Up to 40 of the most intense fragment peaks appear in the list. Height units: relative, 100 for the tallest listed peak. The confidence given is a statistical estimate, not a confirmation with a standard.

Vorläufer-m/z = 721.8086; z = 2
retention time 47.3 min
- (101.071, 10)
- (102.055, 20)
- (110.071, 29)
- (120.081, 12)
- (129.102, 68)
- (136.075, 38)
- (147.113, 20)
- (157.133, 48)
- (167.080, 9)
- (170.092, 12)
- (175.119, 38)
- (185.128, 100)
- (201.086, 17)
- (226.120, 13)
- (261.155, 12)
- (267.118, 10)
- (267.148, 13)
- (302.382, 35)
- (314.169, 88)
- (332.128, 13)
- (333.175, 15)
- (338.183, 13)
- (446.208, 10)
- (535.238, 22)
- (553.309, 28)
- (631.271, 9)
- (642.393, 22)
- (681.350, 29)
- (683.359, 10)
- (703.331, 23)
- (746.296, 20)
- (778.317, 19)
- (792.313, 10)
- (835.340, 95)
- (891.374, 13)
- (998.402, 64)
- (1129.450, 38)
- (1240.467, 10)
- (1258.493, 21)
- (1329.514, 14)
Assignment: LAEMYGGGESDKDA
Match confidence: secure, 99%
Modifications: none | Calculated monoisotopic mass: 1441.6031 Da | Precursor mass error: -0.3 ppm | Share of listed intensity explained: 57% | Backbone bonds with an ion: 8 of 13 | Neutral mass: 1441.603 Da
Assigned peaks: 185.13 (b2+), 835.34 (y9+), 314.17 (b3+), 998.40 (y10+), 157.13 (a2+), 136.08 (imm Y), 1129.45 (y11+), 535.24 (y5+), 1258.49 (y12+), 102.06 (imm E), 778.32 (y8+), 201.09 (internal AE), 333.18 (y3+), 1329.51 (y13+), 332.13 (internal AEM), 1240.47 (y12-H2O+)

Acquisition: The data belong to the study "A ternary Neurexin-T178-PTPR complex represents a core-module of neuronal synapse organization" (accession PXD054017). Species listed for the study: Mus musculus and Rattus norvegicus. Sample details: material: brain membrane fraction; treatment: none (input membranes); method: Q Exactive HF-X, HCD top25. Cleavage enzyme: trypsin. Fragmentation was carried out by HCD.